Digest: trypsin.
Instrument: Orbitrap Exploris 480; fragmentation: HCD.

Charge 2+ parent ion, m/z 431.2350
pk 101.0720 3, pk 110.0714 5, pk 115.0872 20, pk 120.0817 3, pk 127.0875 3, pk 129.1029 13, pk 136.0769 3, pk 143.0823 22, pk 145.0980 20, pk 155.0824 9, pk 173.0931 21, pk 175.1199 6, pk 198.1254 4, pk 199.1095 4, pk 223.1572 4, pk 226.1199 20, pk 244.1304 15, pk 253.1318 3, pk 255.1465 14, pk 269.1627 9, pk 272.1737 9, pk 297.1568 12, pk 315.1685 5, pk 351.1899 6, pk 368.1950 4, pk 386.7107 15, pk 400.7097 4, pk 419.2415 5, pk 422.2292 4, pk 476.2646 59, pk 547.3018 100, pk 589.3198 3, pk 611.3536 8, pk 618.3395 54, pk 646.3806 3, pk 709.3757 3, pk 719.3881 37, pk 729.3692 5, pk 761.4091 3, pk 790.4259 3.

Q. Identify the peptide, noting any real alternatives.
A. {"AATAAGFPR": "very strong"}

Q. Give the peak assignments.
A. a(2) (115.0872) | imm. F (120.0817) | b(2) (143.0823) | int(AT-CO) (145.0980) | int(AT-H2O) (155.0824) | int(AT) (173.0931) | y(1) (175.1199) | b(3)-H2O (226.1199) | b(3) (244.1304) | y(2)-NH3 (255.1465) | y(2) (272.1737) | b(4)-H2O (297.1568) | b(4) (315.1685) | y(7)-H2O++ (351.1899) | b(5)-H2O (368.1950) | y(8)-H2O++ (386.7107) | y(3) (419.2415) | p-H2O++ (422.2292) | y(4) (476.2646) | y(5) (547.3018) | y(6) (618.3395) | y(7) (719.3881) | y(8) (790.4259)

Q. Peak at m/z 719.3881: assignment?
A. m/z 719.3881 = y(7); the last 7 residues (TAAGFPR), charge 1+.

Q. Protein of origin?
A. LUD domain-containing protein (C3Y92_12610, A0A4P6HLK6, Solidesulfovibrio carbinolicus), residues 15 to 23.